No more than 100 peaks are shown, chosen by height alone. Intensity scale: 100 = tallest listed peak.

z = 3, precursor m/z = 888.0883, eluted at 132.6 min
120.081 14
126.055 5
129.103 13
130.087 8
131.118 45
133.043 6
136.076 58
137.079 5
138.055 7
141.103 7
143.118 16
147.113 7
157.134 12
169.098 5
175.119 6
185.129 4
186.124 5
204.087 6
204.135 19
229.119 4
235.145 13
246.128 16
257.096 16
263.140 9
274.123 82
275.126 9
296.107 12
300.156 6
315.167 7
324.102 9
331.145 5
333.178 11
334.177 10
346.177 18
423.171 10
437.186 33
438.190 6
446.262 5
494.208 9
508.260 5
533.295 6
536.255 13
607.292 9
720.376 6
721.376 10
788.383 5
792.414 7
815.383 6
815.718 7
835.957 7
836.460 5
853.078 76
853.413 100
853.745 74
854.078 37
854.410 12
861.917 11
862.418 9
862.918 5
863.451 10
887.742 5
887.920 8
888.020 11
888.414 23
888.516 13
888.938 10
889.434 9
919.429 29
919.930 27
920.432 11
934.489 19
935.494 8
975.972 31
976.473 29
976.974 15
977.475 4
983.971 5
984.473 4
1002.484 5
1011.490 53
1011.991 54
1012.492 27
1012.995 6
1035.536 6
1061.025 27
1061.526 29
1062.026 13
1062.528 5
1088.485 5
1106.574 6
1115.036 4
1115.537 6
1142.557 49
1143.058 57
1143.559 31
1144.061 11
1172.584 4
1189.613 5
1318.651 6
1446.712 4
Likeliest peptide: LC(cam)YVALDFEQEMQTAAASTSLE(cam)K
Posterior probability: 0.75
Other possibilities: something unlisted (confidence 0.25)
Observed mass: 2661.243 Da
Peaks accounted for: 274.123 is b2, 136.076 is Y immonium, 437.186 is b3, 934.489 is y9, 246.128 is a2, 120.081 is F immonium, 536.255 is b4, 129.103 is y1-H2O, 333.178 is y2, 721.376 is y6, 423.171 is int C(cam)YV, 863.451 is y8, 334.177 is int YVA, 607.292 is b5, 494.208 is int C(cam)YVA, 275.126 is b2 iso1, 130.087 is y1-NH3, 935.494 is y9 iso1, 147.113 is y1, 315.167 is y2-H2O, 792.414 is y7, 300.156 is int ALD, 533.295 is y4, 720.376 is b6, 438.190 is b3 iso1, 133.043 is C(cam) immonium, 1035.536 is y10, 508.260 is a4, 446.262 is y3, 137.079 is Y immonium iso1

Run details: The sample material stems from Bombyx mori. Sample conditions: extract: HILIC glycopeptide enrichment, trypsin in-solution digest. Proteins were cut into peptides with trypsin. Instrument: Q Exactive HF (fragmentation by HCD).